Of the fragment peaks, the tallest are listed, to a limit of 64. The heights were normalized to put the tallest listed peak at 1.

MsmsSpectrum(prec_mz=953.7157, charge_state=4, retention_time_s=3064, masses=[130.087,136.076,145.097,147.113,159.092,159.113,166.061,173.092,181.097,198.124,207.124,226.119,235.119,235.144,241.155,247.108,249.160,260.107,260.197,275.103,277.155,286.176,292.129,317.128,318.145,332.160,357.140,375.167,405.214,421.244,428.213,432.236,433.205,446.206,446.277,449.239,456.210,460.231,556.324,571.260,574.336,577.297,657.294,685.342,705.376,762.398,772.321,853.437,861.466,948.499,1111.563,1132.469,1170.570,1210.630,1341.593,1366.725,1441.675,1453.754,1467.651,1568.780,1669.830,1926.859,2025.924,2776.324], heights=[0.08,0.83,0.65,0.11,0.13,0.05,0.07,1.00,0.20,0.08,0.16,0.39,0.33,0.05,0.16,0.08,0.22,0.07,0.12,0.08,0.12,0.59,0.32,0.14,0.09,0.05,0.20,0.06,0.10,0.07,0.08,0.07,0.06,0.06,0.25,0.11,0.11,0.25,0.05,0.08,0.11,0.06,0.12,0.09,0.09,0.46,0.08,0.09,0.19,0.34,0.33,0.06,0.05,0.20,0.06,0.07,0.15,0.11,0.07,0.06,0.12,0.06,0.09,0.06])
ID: TAIYQPQPHPQPAPYGHC[Carbamidomethyl]VTDSGVVYSVGMQWLK, 0.99
Molecular formula: C173H255N45O49S2
Theoretical neutral mass: 3810.8287 Da
Precursor error: +1.3 ppm
Share of listed intensity explained: 80%
Bonds covered: 19 of 33
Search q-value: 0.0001
From protein: Fibronectin (FN1, Q28377)
Residues: 291-324
Taxon: Equus caballus
Residues the ladder does not order: T1-A2, P6-H9, P10-V19, G23-V24
Labelled peaks:
147.113 y1
260.197 y2
446.277 y3
574.336 y4
705.376 y5
762.398 y6
861.466 y7
948.499 y8
1111.563 y9
1210.630 y10
1366.725 y12
1453.754 y13
1568.780 y14
1669.830 y15
2776.324 y25
173.092 b2
286.176 b3
449.239 b4
577.297 b5
130.087 y1-17
556.324 y4-18
2025.924 b18-18
145.097 a2
421.244 a4
198.124 internal QP-28
207.124 internal PH-28
226.119 internal QP
235.119 internal PH
249.160 internal IY-28
260.107 internal C[Carbamidomethyl]V
277.155 internal IY
292.129 internal YQ
317.128 internal GMQ
318.145 internal PYG
332.160 internal APY
405.214 internal IYQ
460.231 internal PQPH
685.342 internal PQPHPQ
136.076 immonium Y
159.092 immonium W

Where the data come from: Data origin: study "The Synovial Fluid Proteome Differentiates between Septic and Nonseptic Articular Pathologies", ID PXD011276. Organism: Equus caballus. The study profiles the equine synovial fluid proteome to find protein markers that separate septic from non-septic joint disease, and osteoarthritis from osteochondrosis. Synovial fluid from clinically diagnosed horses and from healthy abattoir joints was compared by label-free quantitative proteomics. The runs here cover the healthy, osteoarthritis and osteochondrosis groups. Conditions of this sample: material: synovial fluid; health: healthy; collection: post mortem, abattoir; extract: ProteoMiner low-abundance protein enrichment, on-bead tryptic digest. The proteins had been digested by trypsin. The instrument used was Q Exactive.